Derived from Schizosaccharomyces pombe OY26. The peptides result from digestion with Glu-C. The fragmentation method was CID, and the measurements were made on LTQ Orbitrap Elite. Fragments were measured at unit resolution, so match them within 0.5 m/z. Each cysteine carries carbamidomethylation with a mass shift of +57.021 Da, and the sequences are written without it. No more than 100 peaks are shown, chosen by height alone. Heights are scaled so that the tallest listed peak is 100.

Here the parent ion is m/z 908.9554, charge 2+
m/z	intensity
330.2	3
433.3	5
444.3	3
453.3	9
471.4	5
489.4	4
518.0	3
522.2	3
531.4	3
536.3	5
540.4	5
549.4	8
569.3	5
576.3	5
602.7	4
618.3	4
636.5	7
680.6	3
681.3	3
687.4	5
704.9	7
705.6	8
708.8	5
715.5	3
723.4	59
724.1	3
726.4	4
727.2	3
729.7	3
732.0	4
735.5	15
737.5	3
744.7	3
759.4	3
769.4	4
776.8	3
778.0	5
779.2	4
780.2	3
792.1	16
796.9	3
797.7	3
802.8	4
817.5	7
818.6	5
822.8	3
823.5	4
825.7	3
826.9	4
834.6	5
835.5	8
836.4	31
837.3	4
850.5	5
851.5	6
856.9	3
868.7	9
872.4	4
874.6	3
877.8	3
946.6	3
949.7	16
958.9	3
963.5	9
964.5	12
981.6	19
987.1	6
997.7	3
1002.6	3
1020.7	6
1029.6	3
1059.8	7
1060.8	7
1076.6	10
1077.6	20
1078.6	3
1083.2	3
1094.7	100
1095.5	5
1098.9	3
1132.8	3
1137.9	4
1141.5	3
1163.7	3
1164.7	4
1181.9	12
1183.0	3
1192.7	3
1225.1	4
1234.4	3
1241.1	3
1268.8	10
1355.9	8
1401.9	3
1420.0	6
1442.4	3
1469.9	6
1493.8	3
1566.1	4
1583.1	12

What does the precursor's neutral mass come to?
Multiplying (m/z − 1.00728) by 2 gives a neutral mass of 1815.896 Da.

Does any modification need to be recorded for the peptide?
No modifications to list.

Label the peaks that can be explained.
549.4,y6
636.5,y7
723.4,y8
836.4,y9
949.7,y10
1020.7,y11
569.3,b7
868.7,b10
981.6,b11
1094.7,b12
1181.9,b13
1268.8,b14
1355.9,b15
1469.9,b17
1583.1,b18
531.4,y6-H2O
1002.6,y11-H2O
1401.9,y15-H2O
850.5,b10-H2O
851.5,b10-NH3
963.5,b11-H2O
964.5,b11-NH3
1076.6,b12-H2O
1077.6,b12-NH3
1163.7,b13-H2O
1164.7,b13-NH3
837.3,y9 iso1
1078.6,b12-NH3 iso1
1095.5,b12 iso1
1183.0,b13 iso1

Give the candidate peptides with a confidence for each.
LGAGVGNNNALISSSGGLSE
Confidence: confident, 99%

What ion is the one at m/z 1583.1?
At m/z 1583.1 the ion is b18, which denotes the first 18 residues (LGAGVGNNNALISSSGGL), charge 1+.

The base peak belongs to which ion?
m/z 1094.7 is b12: the first 12 residues (LGAGVGNNNALI), charge 1+.